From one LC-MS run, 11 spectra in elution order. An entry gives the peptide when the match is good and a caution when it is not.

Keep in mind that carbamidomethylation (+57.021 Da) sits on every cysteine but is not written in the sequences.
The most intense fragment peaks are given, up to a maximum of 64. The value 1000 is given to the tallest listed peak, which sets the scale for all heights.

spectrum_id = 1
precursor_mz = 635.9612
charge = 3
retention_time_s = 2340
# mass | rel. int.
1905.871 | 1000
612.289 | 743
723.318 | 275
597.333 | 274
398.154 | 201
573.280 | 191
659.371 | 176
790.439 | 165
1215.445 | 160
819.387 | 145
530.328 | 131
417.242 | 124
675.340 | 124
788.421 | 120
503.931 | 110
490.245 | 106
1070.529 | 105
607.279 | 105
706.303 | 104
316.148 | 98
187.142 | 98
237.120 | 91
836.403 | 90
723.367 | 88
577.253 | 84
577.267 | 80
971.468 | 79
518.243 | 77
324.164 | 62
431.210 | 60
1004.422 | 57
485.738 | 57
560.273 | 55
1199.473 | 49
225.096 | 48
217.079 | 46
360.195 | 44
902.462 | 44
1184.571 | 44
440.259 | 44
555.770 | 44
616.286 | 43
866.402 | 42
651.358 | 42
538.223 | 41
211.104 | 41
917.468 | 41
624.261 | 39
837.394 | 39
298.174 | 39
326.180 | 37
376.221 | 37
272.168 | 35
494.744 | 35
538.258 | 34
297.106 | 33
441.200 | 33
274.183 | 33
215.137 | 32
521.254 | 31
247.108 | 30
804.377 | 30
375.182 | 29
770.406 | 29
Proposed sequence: TKAEEDSENNEELIER [90%]
Precursor error: +1.0 ppm | Intensity explained: 29% | Stretches of unproven order: T1-S7, E8-N9, I14-R16
Peak identities:
precursor	1905.871
y9 2+	573.280
y5	659.371
y4	530.328
y3	417.242
y6	788.421
b9	1004.422
y7	902.462
b11 2+	624.261
y6-H2O	770.406

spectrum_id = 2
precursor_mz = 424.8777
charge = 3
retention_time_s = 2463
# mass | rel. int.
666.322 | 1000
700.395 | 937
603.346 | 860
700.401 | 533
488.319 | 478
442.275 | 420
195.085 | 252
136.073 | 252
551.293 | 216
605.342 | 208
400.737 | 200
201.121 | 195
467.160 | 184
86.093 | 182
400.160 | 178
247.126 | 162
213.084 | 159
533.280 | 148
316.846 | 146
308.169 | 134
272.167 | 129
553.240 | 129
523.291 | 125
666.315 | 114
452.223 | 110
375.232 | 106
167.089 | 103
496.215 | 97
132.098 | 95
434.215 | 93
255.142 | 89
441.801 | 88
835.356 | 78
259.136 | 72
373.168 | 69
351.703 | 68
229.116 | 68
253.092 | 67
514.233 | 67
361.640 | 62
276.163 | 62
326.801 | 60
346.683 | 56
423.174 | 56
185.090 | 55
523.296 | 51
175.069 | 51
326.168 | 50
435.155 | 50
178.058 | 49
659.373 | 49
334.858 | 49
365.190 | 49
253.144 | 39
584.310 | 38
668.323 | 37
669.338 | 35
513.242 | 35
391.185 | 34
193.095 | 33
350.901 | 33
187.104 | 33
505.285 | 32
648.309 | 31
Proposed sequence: FDHIVGNVEDK [90%]
Precursor error: -2.6 ppm | Intensity explained: 4% | Stretches of unproven order: F1-H3, V5-G6, N7-V8, E9-K11
Peak identities:
b3	400.160
y3-H2O	373.168
b6-H2O 2+	326.168
b6	669.338
b4	513.242
y3	391.185

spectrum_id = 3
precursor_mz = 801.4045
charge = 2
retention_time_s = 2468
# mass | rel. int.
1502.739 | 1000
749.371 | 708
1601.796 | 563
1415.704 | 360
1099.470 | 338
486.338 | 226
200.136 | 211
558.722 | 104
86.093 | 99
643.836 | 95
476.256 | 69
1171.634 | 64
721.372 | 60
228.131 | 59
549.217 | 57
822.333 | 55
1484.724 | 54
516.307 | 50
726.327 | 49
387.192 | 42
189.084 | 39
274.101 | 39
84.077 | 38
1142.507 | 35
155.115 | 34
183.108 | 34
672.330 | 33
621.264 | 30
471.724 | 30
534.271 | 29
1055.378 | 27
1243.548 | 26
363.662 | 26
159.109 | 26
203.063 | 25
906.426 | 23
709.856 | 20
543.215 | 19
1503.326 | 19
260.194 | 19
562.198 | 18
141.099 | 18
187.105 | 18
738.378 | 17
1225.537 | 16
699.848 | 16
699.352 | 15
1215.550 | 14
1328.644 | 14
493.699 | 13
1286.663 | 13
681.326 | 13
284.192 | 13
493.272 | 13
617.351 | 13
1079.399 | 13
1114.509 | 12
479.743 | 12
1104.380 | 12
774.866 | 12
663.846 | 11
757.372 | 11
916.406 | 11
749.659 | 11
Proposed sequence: VSEDGIEREPETIK [90%]
Precursor error: +0.0 ppm | Intensity explained: 43% | Stretches of unproven order: G5-T12, I13-K14
Peak identities:
y13	1502.739
precursor	1601.796
y12	1415.704
y11 2+	643.836
y10	1171.634
y13-H2O	1484.724
y2	260.194
y12-NH3 2+	699.848
y6-NH3	699.352
y11	1286.663

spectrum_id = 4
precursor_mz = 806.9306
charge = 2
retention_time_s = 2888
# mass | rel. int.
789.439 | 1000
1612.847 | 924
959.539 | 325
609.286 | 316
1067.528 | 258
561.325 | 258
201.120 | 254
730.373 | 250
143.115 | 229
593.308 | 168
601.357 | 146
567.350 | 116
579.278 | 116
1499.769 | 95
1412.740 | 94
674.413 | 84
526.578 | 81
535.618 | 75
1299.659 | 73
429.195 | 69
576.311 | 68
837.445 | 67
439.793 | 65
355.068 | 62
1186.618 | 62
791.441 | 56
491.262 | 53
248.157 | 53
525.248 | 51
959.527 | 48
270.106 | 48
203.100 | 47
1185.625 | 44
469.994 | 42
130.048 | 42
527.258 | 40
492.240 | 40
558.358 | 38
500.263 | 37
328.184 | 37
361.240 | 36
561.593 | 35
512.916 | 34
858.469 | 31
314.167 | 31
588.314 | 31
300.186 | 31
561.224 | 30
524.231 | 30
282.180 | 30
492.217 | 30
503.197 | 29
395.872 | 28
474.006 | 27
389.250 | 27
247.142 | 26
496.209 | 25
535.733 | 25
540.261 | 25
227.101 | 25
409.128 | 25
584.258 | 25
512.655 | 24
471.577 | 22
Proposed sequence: LSINPETKPEDLTR [99%]
Precursor error: -0.1 ppm | Intensity explained: 30% | Stretches of unproven order: P5-E6, P9-D11, L12-R14
Peak identities:
precursor	1612.847
b2	201.120
y6	730.373
y10 2+	593.308
y13	1499.769
y12	1412.740
y11	1299.659
y8	959.527
y10	1185.625
y7	858.469
y3	389.250

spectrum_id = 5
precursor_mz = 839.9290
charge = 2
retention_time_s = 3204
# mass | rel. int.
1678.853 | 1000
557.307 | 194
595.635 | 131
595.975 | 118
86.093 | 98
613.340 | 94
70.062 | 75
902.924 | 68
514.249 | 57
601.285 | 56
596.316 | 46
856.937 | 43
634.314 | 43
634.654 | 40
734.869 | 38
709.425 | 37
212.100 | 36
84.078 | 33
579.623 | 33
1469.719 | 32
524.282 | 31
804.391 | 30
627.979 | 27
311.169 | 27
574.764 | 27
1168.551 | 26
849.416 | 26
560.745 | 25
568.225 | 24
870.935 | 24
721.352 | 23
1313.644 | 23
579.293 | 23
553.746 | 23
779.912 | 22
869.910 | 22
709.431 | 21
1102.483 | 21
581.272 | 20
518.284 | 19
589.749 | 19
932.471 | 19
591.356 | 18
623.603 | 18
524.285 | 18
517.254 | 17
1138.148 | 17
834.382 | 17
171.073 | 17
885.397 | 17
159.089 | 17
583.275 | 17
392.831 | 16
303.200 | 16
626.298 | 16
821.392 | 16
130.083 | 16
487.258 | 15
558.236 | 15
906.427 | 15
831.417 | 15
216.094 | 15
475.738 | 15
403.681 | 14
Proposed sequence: IPNVWHGDLESQVGK [90%]
Precursor error: -2.4 ppm | Intensity explained: 37% | Stretches of unproven order: I1-P2, N3-H6, G7-E10, S11-Q12, V13-K15
Peak identities:
precursor	1678.853
imm(P)	70.062
y13 2+	734.869
y5	518.284
y9	932.471
y3	303.200
precursor-NH3 2+	831.417

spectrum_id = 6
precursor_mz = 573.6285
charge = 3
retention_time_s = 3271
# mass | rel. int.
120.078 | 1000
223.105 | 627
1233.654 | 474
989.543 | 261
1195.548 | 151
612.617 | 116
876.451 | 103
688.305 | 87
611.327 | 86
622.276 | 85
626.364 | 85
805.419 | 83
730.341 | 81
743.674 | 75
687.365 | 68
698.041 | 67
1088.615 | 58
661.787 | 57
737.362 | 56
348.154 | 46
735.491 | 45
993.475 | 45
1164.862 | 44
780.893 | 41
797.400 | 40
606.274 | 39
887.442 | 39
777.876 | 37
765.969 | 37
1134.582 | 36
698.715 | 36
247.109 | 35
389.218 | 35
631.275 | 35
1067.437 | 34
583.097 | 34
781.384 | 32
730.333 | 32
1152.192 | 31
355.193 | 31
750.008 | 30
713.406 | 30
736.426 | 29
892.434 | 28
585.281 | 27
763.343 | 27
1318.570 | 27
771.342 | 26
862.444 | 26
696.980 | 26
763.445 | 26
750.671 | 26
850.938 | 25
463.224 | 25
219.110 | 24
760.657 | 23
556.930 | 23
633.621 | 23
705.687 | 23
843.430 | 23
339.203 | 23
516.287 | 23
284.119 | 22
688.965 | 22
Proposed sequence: FAEPDAVLATNTSNIR [90%]
Precursor error: +0.1 ppm | Intensity explained: 14% | Stretches of unproven order: F1-A2, P4-A6, T10-R16
Peak identities:
y9	989.543
y8	876.451
y7	805.419
b7	730.341
y10	1088.615
b3	348.154
b6	631.275
b2	219.110
b8	843.430

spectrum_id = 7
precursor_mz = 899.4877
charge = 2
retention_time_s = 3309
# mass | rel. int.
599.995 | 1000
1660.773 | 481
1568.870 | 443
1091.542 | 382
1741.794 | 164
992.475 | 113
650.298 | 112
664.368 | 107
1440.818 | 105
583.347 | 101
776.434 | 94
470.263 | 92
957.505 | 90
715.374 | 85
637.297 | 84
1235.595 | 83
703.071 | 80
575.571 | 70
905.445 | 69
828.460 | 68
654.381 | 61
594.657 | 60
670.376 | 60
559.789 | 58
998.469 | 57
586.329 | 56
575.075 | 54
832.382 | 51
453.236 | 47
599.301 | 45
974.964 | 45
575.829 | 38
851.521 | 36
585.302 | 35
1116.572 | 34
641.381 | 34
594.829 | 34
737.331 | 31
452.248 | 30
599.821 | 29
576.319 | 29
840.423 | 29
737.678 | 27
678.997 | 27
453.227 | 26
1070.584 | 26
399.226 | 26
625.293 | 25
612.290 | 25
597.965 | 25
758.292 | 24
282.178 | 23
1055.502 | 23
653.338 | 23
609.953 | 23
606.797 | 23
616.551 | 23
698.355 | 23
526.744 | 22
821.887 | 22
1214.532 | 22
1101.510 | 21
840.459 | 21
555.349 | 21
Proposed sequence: TQQASVLIEIEGERPK [90%]
Precursor error: -1.3 ppm | Intensity explained: 19% | Stretches of unproven order: T1-Q2, A4-L7, G12-K16
Peak identities:
y14	1568.870
y13	1440.818
y14-NH3 2+	776.434
y8	957.505
y6	715.374
y7	828.460
y5	586.329
y9	1070.584
y6-NH3	698.355
y15-NH3 2+	840.459

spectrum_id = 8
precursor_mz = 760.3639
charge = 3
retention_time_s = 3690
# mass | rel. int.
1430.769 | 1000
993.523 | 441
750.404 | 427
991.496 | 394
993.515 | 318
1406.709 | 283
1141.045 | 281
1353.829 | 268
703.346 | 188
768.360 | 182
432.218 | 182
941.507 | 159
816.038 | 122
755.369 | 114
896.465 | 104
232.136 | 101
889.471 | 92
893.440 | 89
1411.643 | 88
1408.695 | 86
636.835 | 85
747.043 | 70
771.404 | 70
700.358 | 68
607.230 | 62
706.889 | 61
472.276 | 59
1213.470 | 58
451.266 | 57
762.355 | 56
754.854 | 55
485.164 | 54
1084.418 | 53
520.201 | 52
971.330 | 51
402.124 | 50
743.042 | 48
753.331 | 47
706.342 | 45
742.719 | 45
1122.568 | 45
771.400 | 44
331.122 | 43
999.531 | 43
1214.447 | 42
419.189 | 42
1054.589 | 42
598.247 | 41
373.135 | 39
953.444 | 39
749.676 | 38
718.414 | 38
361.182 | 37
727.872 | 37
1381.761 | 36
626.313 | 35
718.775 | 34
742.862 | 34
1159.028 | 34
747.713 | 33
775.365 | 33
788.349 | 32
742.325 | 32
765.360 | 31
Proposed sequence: EVLNMCSNNYLGLANNPEVK [90%]
Precursor error: -1.0 ppm | Intensity explained: 5% | Stretches of unproven order: E1-Y10, G12-L13, P17-K20
Peak identities:
y9	941.507
y6	700.358
y4	472.276
y7	771.400
y10	1054.589

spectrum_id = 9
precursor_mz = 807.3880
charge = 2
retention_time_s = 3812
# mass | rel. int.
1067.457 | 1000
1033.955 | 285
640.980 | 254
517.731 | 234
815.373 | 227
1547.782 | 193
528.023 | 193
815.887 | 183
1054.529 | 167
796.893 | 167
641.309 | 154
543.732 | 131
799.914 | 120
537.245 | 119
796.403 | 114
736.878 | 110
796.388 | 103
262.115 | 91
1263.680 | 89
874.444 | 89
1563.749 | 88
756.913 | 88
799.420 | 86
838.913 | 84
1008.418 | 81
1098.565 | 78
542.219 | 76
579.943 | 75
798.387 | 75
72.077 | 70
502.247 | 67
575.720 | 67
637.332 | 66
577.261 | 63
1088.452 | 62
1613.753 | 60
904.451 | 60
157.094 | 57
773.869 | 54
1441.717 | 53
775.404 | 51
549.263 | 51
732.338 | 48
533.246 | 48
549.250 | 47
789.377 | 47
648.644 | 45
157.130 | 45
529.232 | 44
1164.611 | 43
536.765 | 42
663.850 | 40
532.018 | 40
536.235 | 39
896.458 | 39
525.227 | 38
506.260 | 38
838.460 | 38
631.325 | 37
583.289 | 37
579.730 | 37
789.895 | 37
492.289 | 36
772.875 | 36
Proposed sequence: GDDDLGGYHLIWPR [60%]; anything else [40%]
Peak identities:
y9	1098.565
precursor-H2O 2+	798.387
y12	1441.717
y11 2+	663.850

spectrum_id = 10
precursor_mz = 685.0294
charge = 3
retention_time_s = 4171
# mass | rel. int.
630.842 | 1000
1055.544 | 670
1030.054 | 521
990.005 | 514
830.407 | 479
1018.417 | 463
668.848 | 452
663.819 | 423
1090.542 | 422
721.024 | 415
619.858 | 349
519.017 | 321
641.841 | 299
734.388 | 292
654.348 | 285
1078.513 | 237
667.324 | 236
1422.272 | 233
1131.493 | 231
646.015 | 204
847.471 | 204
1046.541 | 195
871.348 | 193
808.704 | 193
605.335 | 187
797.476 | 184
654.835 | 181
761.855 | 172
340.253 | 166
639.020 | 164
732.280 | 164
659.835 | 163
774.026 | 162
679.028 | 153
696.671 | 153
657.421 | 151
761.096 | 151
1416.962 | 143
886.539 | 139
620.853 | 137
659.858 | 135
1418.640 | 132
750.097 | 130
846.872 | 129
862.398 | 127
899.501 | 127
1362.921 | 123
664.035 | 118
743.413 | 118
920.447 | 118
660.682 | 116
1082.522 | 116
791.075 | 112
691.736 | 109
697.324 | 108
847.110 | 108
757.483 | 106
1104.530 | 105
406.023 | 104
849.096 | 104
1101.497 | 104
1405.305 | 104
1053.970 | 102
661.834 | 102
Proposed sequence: IPTGIFYQNTAIESFPVR [60%]; anything else [40%]
Peak identities:
y6	734.388
y7	847.471
y5	605.335
precursor-H2O 3+	679.028

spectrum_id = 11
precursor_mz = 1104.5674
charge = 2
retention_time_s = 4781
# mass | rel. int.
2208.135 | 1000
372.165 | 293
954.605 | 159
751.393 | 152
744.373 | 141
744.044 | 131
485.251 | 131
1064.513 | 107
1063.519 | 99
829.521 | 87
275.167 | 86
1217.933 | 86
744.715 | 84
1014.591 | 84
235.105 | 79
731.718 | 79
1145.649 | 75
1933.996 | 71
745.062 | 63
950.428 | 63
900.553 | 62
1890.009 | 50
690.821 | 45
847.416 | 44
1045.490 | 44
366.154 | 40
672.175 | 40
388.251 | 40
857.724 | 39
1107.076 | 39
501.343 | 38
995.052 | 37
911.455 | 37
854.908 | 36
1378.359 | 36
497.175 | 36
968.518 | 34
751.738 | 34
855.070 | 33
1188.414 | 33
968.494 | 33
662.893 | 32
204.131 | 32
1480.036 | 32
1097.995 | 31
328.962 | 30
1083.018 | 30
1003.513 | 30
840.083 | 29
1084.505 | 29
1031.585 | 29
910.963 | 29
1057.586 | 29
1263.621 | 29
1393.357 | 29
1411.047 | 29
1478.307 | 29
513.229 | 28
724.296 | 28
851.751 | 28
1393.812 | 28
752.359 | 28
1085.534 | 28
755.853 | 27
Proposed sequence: YGTGQSALDGIMNATNILIAGK [90%]
Precursor error: -2.4 ppm | Intensity explained: 41% | Stretches of unproven order: Y1-G10, T15-I17, G21-K22
Peak identities:
precursor	2208.135
b11 iso1	1064.513
b11	1063.519
y8	829.521
y3	275.167
y10	1014.591
y11	1145.649
b19	1933.996
b10	950.428
y9	900.553
b11-H2O	1045.490
y4	388.251
y5	501.343
y2	204.131

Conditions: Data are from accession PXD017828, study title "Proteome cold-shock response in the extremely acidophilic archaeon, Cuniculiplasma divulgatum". Species of origin: Cuniculiplasma divulgatum. Protease: trypsin.